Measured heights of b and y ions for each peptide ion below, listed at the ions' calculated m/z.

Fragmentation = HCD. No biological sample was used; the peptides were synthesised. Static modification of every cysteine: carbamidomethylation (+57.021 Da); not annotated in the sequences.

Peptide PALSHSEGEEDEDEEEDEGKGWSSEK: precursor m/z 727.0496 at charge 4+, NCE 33
147.113 46 y1
169.097 71 b2
253.640 33 b5²⁺
276.155 12 y2
282.181 14 b3
297.156 34 b6²⁺
361.677 28 b7²⁺
363.187 34 y3
369.213 9 b4
390.188 31 b8²⁺
411.211 7 y7²⁺
439.722 20 y8²⁺
450.219 64 y4
454.709 53 b9²⁺
504.243 20 y9²⁺
506.272 28 b5
519.230 31 b10²⁺
561.757 20 y10²⁺
576.744 54 b11²⁺
593.304 12 b6
626.278 31 y11²⁺
636.299 20 y5
641.265 18 b12²⁺
690.799 33 y12²⁺
693.320 100 y6
698.779 46 b13²⁺
722.347 20 b7
755.321 29 y13²⁺
763.300 13 b14²⁺
779.368 16 b8
812.834 48 y14²⁺
819.326 5 b22³⁺
821.415 17 y7
827.821 4 b15²⁺
846.328 12 y22³⁺
875.339 8 y23³⁺
877.348 25 b24³⁺
877.355 25 y15²⁺
878.437 51 y8
908.411 30 b9
913.034 15 y24³⁺
934.869 30 y16²⁺
936.713 26 y25³⁺
999.390 18 y17²⁺
1007.479 29 y9
1037.453 16 b10
1092.422 13 y19²⁺
1122.506 35 y10
1152.480 16 b11
1200.459 8 y21²⁺
1251.549 26 y11
1281.523 7 b12
1380.591 15 y12
1396.550 6 b13
1509.634 5 y13

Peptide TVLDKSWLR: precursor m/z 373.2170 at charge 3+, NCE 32
175.119 31 y1
201.123 23 b2
288.203 13 y2
345.208 23 y5²⁺
402.722 16 y6²⁺
459.264 14 y7²⁺
474.282 28 y3
508.798 2 y8²⁺
561.314 100 y4
689.409 49 y5
804.436 49 y6
917.520 3 y7

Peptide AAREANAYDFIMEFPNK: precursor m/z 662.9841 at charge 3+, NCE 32
131.081 2 y2²⁺
147.113 41 y1
261.156 21 y2
299.183 4 b3
307.156 3 b6²⁺
342.675 5 b7²⁺
358.208 97 y3
424.206 6 b8²⁺
481.720 17 b9²⁺
499.262 9 b5
505.277 50 y4
555.254 6 b10²⁺
611.796 5 b11²⁺
613.305 23 b6
634.320 32 y5
684.342 56 b7
765.360 81 y6
847.406 15 b8
878.444 30 y7
962.433 100 b9
1025.512 11 y8
1109.501 43 b10
1140.539 13 y9
1222.585 9 b11

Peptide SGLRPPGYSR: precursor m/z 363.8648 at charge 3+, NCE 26
145.061 7 b2
175.119 4 y1
207.627 1 b4²⁺
213.111 1 y3²⁺
256.153 6 b5²⁺
262.151 3 y2
290.148 2 y5²⁺
338.674 6 y6²⁺
414.246 6 b4
414.722 1 b8²⁺
416.725 24 y7²⁺
425.214 3 y3
473.267 50 y8²⁺
482.236 9 y4
501.778 100 y9²⁺
511.299 1 b5
579.289 9 y5
665.373 2 b7
676.341 17 y6
828.436 1 b8

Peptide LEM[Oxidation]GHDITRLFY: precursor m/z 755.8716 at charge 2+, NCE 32
182.081 10 y1
243.134 41 b2
329.150 18 y2
532.780 60 y8²⁺
535.258 35 b9²⁺
561.291 24 y9²⁺
584.250 9 b5
591.800 29 b10²⁺
598.335 20 y4
634.808 52 y10²⁺
665.335 33 b11²⁺
699.382 40 y5
812.466 57 y6
927.493 100 y7
1064.552 28 y8
1121.574 55 y9
1268.609 9 y10

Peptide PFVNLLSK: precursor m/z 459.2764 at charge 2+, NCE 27
147.113 16 y1
234.145 24 y2
245.128 44 b2
344.197 9 b3
347.229 8 y3
410.750 3 y7²⁺
458.240 8 b4
460.313 4 y4
571.324 18 b5
574.356 23 y5
673.424 100 y6
684.408 4 b6
820.493 84 y7

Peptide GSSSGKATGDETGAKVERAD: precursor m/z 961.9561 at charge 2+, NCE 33
145.061 3 b2
319.125 5 b4
361.183 24 y3
376.146 11 b5
490.226 22 y4
504.241 28 b6
575.278 61 b7
589.294 33 y5
674.821 11 y13²⁺
676.326 25 b8
710.339 11 y14²⁺
717.389 17 y6
733.348 6 b9
774.387 26 y15²⁺
788.426 7 y7
802.897 30 y16²⁺
845.448 29 y8
846.413 34 y17²⁺
848.374 32 b10
859.919 12 b18²⁺
889.929 33 y18²⁺
895.437 28 b19²⁺
933.445 9 y19²⁺
946.495 36 y9
977.417 11 b11
1075.538 66 y10
1078.465 5 b12
1190.565 18 y11
1206.523 7 b14
1247.586 78 y12
1334.618 7 b15
1348.634 88 y13
1419.671 100 y14
1433.687 4 b16
1547.766 4 y15
1562.729 4 b17
1604.787 6 y16

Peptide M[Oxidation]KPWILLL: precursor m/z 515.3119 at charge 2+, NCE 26
132.102 16 y1
245.186 42 y2
276.138 5 b2
336.681 5 b5²⁺
358.270 3 y3
373.190 1 b3
393.223 22 b6²⁺
449.765 9 b7²⁺
471.354 1 y4
559.270 4 b4
672.354 42 b5
754.486 3 y6
785.438 100 b6
882.581 1 y7
898.522 19 b7

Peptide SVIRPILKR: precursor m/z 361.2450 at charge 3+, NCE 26
175.119 3 y1
187.108 5 b2
208.653 1 y3²⁺
228.650 1 b4²⁺
277.176 1 b5²⁺
303.214 1 y2
313.721 1 y5²⁺
391.772 5 y6²⁺
416.298 2 y3
448.314 100 y7²⁺
456.293 1 b4
497.848 10 y8²⁺
529.382 1 y4
626.435 5 y5
666.430 1 b6
779.514 1 b7

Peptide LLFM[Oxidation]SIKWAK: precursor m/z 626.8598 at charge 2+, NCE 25
147.113 21 y1
218.150 11 y2
227.175 27 b2
374.244 7 b3
404.229 12 y3
513.776 100 y8²⁺
521.279 7 b4
532.324 9 y4
570.318 38 y9²⁺
608.311 5 b5
645.408 6 y5
721.395 7 b6
732.440 15 y6
879.476 21 y7
1026.544 34 y8
1035.570 9 b8
1106.607 50 b9